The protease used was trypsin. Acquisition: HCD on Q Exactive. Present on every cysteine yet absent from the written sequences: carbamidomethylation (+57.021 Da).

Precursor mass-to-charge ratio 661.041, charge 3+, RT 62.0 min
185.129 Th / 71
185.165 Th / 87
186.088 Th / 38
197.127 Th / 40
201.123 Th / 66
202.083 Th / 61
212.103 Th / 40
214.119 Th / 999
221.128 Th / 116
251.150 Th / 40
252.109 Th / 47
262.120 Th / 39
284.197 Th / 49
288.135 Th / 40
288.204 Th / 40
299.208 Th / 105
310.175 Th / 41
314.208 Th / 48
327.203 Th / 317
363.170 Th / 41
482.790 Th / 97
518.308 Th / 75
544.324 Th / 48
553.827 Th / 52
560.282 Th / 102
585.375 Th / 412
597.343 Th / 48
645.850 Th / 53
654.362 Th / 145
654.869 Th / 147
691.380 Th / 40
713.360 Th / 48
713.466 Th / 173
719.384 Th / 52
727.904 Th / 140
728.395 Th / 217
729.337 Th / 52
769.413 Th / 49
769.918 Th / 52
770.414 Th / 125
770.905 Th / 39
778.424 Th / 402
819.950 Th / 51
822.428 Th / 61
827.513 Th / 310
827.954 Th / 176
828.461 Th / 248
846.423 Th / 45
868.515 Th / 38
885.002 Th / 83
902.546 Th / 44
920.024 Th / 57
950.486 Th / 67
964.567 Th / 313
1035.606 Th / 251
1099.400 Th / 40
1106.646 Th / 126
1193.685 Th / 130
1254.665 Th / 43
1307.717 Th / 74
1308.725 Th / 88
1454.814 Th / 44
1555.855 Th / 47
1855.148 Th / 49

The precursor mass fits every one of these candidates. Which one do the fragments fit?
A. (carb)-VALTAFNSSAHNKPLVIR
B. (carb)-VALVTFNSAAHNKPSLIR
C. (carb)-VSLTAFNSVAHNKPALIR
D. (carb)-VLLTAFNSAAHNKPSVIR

Candidate B, (carb)-VALVTFNSAAHNKPSLIR. How many b and y ions does each candidate match? 6 for A, 21 for B, 3 for C and 2 for D.

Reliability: probable
Identified fragments: b2 at 214.12 | y5 at 585.38 | y14^2 at 778.42 | b3 at 327.20 | y8 at 964.57 | y7 at 827.51 | y9 at 1035.61 | y15^2 13C at 828.46 | y15^2 at 827.95 | y6 at 713.47 | y12^2 13C at 654.87 | y12^2 at 654.36 | y13^2 at 727.90 | y11 at 1193.69 | y10 at 1106.65 | b7-18 at 770.41 | a3 at 299.21 | y8^2 at 482.79 | y12 13C at 1308.73 | y9^2 at 518.31 | y12 at 1307.72 | internal AL at 185.13 | internal VT at 201.12 | internal NS at 202.08 | y17^2 at 920.02 | y12-17^2 at 645.85 | y10^2 at 553.83 | y14-17^2 at 769.92 | y13-17^2 at 719.38 | internal ALV at 284.20 | y14-18^2 at 769.41 | internal LVT at 314.21 | y11^2 at 597.34 | internal HN at 252.11 | y14 at 1555.86 | internal TFN at 363.17 | y2 at 288.20 | internal FN at 262.12